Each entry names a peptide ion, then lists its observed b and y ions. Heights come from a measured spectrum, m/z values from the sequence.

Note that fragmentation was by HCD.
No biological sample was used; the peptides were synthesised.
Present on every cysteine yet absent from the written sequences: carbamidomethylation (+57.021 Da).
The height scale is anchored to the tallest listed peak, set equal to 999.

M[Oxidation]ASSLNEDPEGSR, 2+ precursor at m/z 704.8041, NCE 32
mz:175.119; y:30; ann:y1
mz:219.080; y:512; ann:b2
mz:262.151; y:14; ann:y2
mz:306.112; y:104; ann:b3
mz:319.172; y:123; ann:y3
mz:393.144; y:27; ann:b4
mz:448.215; y:21; ann:y4
mz:506.228; y:14; ann:b5
mz:545.268; y:999; ann:y5
mz:620.271; y:14; ann:b6
mz:660.295; y:173; ann:y6
mz:789.337; y:138; ann:y7
mz:864.340; y:16; ann:b8
mz:903.380; y:421; ann:y8
mz:1016.464; y:161; ann:y9
mz:1103.496; y:293; ann:y10
mz:1190.528; y:348; ann:y11
mz:1261.566; y:63; ann:y12

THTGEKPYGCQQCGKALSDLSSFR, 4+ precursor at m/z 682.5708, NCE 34
mz:175.119; y:164; ann:y1
mz:239.114; y:999; ann:b2
mz:322.187; y:37; ann:y2
mz:340.162; y:135; ann:b3
mz:397.183; y:21; ann:b4
mz:409.219; y:85; ann:y3
mz:496.251; y:290; ann:y4
mz:526.226; y:74; ann:b5
mz:566.248; y:26; ann:b10²⁺
mz:590.820; y:23; ann:y11²⁺
mz:609.336; y:500; ann:y5
mz:630.277; y:73; ann:b11²⁺
mz:654.321; y:72; ann:b6
mz:670.835; y:55; ann:y12²⁺
mz:691.988; y:39; ann:y18³⁺
mz:694.307; y:30; ann:b12²⁺
mz:706.983; y:18; ann:b19³⁺
mz:724.362; y:213; ann:y6
mz:734.686; y:24; ann:y19³⁺
mz:734.864; y:20; ann:y13²⁺
mz:796.707; y:38; ann:y21³⁺
mz:811.394; y:665; ann:y7
mz:830.390; y:97; ann:y22³⁺
mz:878.909; y:58; ann:y15²⁺
mz:902.399; y:24; ann:b16²⁺
mz:907.420; y:164; ann:y16²⁺
mz:914.437; y:22; ann:b8
mz:924.479; y:444; ann:y8
mz:971.458; y:22; ann:b9
mz:988.951; y:68; ann:y17²⁺
mz:995.516; y:511; ann:y9
mz:1037.478; y:330; ann:y18²⁺
mz:1101.525; y:19; ann:y19²⁺
mz:1123.611; y:43; ann:y10
mz:1180.632; y:82; ann:y11
mz:1340.663; y:92; ann:y12

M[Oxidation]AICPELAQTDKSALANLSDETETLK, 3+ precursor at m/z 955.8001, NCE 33
mz:147.113; y:125; ann:y1
mz:219.080; y:681; ann:b2
mz:260.197; y:79; ann:y2
mz:332.164; y:999; ann:b3
mz:361.245; y:159; ann:y3
mz:490.287; y:91; ann:y4
mz:492.194; y:134; ann:b4
mz:591.335; y:135; ann:y5
mz:720.377; y:140; ann:y6
mz:810.428; y:53; ann:y15²⁺
mz:835.404; y:113; ann:y7
mz:922.436; y:275; ann:y8
mz:1018.013; y:72; ann:y19²⁺
mz:1035.520; y:103; ann:y9
mz:1074.555; y:85; ann:y20²⁺
mz:1131.517; y:36; ann:b10
mz:1149.563; y:174; ann:y10
mz:1187.603; y:379; ann:y22²⁺
mz:1220.600; y:244; ann:y11
mz:1267.618; y:140; ann:y23²⁺
mz:1324.160; y:50; ann:y24²⁺
mz:1333.685; y:129; ann:y12
mz:1404.722; y:115; ann:y13
mz:1491.754; y:101; ann:y14
mz:1619.849; y:57; ann:y15

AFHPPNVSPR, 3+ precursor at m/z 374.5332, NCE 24
mz:136.589; y:40; ann:y2²⁺
mz:175.119; y:190; ann:y1
mz:180.106; y:52; ann:y3²⁺
mz:219.113; y:30; ann:b2
mz:227.116; y:8; ann:b4²⁺
mz:229.640; y:32; ann:y4²⁺
mz:272.172; y:782; ann:y2
mz:275.642; y:14; ann:b5²⁺
mz:332.664; y:109; ann:b6²⁺
mz:335.188; y:43; ann:y6²⁺
mz:356.172; y:209; ann:b3
mz:359.204; y:999; ann:y3
mz:382.198; y:29; ann:b7²⁺
mz:383.714; y:359; ann:y7²⁺
mz:425.714; y:10; ann:b8²⁺
mz:452.243; y:117; ann:y8²⁺
mz:453.224; y:80; ann:b4
mz:458.272; y:384; ann:y4
mz:525.778; y:75; ann:y9²⁺
mz:550.277; y:36; ann:b5
mz:572.315; y:81; ann:y5
mz:664.320; y:427; ann:b6
mz:669.368; y:52; ann:y6
mz:763.389; y:76; ann:b7
mz:766.421; y:220; ann:y7